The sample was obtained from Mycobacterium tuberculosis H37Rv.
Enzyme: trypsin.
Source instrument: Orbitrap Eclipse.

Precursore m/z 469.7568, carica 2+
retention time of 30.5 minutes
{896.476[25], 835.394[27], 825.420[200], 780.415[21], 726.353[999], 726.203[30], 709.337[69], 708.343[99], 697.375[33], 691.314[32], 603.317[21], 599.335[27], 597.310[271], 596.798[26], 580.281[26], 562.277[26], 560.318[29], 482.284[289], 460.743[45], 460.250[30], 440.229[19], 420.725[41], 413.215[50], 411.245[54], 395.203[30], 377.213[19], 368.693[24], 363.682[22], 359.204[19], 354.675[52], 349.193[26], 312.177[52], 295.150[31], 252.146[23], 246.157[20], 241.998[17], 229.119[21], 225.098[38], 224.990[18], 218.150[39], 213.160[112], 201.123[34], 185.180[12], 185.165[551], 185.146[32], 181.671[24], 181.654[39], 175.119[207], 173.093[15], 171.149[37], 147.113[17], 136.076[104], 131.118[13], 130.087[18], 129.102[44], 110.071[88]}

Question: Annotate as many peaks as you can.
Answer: 110.071 (immonium H) | 175.119 (y1) | 185.165 (a2) | 201.123 (internal-VE-CO) | 213.160 (b2) | 229.119 (internal-VE) | 295.150 (y2-NH3) | 312.177 (y2) | 354.675 (y6-H2O 2+) | 363.682 (y6 2+) | 411.245 (y3) | 413.215 (y7 2+) | 482.284 (y4) | 580.281 (y5-NH3) | 597.310 (y5) | 708.343 (y6-H2O) | 726.353 (y6) | 825.420 (y7)

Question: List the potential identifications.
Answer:
1. LVEDAVHR, probability 99%

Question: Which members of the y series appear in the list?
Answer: y1, y2, y3, y4, y5, y6 and y7.

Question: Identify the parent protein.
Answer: Antitoxin VapB33 (vapB33, O50456), residues 14 to 21.